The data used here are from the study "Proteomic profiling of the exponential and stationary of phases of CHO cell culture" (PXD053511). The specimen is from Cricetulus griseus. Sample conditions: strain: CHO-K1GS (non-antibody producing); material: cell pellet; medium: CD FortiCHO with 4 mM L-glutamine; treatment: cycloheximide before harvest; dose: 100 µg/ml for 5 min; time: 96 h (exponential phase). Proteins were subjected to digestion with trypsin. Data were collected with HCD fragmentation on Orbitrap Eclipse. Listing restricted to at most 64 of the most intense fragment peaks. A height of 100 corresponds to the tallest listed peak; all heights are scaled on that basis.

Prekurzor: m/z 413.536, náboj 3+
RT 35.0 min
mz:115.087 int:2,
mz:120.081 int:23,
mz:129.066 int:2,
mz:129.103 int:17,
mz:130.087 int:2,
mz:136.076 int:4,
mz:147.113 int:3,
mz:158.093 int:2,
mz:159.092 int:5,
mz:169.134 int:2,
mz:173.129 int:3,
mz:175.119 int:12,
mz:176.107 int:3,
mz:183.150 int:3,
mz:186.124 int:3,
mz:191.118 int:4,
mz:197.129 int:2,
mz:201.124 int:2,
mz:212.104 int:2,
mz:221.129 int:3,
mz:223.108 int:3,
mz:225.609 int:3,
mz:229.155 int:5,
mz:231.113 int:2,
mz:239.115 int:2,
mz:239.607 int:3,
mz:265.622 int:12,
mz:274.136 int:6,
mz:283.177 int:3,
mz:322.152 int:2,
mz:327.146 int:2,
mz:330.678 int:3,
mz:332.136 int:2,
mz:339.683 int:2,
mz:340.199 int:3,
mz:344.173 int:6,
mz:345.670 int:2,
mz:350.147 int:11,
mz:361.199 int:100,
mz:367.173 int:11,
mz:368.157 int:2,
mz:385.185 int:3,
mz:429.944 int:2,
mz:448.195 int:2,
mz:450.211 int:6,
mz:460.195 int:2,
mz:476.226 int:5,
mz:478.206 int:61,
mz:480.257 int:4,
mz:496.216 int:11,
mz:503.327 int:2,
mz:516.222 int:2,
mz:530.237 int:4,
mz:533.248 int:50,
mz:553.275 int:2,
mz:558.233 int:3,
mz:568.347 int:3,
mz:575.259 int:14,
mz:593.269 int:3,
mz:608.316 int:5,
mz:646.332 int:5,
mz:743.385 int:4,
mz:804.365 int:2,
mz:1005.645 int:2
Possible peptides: {"ETHQPLGDWR": "firm"}
Modified residues: none | Formula: C54H79N17O17 | Theoretical neutral mass: 1237.5840 Da | Intensity explained: 64% | Backbone bonds with an ion: 7 of 9 | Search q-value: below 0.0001 | Measured neutral mass: 1237.586 Da | Residues whose order the peaks leave open: E1-H3
Fragment assignments:
mz,ion
158.09,y1-NH3+
159.09,imm(W)
175.12,y1+
239.12,TH internal
239.61,b4-H2O++
344.17,y2-NH3+
350.15,b3-H2O+
361.20,y2+
367.17,THQ internal
368.16,b3+
476.23,y3+
478.21,b4-H2O+
496.22,b4+
516.22,y4-NH3+
533.25,y4+
575.26,b5-H2O+
593.27,b5+
646.33,y5+
743.39,y6+